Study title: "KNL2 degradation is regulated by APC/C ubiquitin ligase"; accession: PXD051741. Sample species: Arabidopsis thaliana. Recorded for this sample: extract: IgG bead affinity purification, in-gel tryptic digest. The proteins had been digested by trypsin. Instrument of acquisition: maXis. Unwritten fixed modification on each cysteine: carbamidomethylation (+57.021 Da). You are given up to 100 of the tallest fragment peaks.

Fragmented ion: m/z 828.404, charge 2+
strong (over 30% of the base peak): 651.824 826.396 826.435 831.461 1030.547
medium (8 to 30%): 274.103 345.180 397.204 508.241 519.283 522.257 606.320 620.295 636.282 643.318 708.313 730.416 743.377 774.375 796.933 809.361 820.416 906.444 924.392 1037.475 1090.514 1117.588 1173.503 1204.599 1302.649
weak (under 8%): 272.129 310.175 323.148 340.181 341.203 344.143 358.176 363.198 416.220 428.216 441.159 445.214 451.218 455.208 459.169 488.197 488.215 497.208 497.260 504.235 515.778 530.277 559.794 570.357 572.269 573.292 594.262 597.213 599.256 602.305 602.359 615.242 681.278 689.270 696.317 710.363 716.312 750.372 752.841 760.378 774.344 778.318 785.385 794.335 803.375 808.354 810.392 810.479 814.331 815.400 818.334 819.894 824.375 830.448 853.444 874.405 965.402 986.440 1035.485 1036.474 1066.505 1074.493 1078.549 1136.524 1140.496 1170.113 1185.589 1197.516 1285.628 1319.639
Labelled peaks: 519.283 [y5+] | 606.320 [y6+ +S] | 743.377 [y7+ +H] | 906.444 [y8+ +Y] | 1035.485 [y9+ +E] | 1302.649 [y12+ +PGL] | 651.824 [y12++] | 451.218 [b4+] | 508.241 [b5+ +G] | 750.372 [b7+ +LE] | 445.214 [y8-NH3++] | 1285.628 [y12-NH3+] | 643.318 [y12-NH3++] | 819.894 [prec-NH3++]
Candidate: (-17.03)-QEIPGLEYHSSTVGR (secure, 99%)
Calculated monoisotopic mass: 1654.7951 Da | Protein match: Sec1 family domain-containing protein MIP3 (MIP3, F4IP69) | Protein's organism: Arabidopsis thaliana | Neutral mass: 1654.793 Da